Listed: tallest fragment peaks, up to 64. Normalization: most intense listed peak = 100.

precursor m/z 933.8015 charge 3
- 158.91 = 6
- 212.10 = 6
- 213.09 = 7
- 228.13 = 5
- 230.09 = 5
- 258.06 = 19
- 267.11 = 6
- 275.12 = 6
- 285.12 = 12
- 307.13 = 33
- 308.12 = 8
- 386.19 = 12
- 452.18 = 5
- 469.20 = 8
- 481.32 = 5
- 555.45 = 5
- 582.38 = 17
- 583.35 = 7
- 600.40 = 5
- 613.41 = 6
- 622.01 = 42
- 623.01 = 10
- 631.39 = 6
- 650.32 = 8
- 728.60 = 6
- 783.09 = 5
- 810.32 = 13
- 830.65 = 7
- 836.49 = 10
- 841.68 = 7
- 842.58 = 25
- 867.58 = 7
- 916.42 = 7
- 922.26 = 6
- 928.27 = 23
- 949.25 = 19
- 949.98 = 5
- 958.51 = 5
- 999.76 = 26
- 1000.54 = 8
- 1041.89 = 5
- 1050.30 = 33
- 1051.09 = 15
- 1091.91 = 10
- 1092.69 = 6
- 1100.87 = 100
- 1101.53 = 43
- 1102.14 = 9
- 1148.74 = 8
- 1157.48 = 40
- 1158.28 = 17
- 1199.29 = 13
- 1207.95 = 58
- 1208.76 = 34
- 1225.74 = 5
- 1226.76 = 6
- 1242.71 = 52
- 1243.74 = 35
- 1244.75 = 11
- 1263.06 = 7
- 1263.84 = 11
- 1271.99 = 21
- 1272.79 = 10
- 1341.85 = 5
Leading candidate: TGVQTLTTTYDYNVPNSNNNSLVRK
Match confidence: 0.99
Calculated monoisotopic mass: 2798.3835 Da
Mass error: -0.3 ppm
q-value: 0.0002
Protein match: S-layer domain protein (Ccel_0289, B8I596)
Taxon: Ruminiclostridium cellulolyticum
Annotation:
* 830.65 = y7
* 1242.71 = y11
* 622.01 = y11^2+
* 1341.85 = y12
* 728.60 = y13^2+
* 810.32 = y14^2+
* 867.58 = y15^2+
* 949.25 = y16^2+
* 999.76 = y17^2+
* 1050.30 = y18^2+
* 1100.87 = y19^2+
* 1157.48 = y20^2+
* 1207.95 = y21^2+
* 1271.99 = y22^2+
* 158.91 = b2
* 258.06 = b3
* 386.19 = b4
* 600.40 = b6
* 285.12 = y2-H2O
* 469.20 = b5-H2O
* 582.38 = b6-H2O
* 230.09 = a3
* 1091.91 = y19-H2O^2+ or y19-NH3^2+
* 1243.74 = y11 isotope

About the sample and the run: The sample: organism: Ruminiclostridium cellulolyticum + Desulfovibrio vulgaris + Methanospirillum hungatei + Methanosaeta concilii; strain: H10 + Hildenborough + JF-1 + GP6; material: cells (quad-culture cell pellet); medium: modified VM medium with 10 g/L cellulose. The enzyme used for digestion was trypsin. Spectra were acquired by HCD fragmentation; the instrument was LTQ Orbitrap Elite. Fragments were measured at unit resolution, so match them within 0.5 m/z.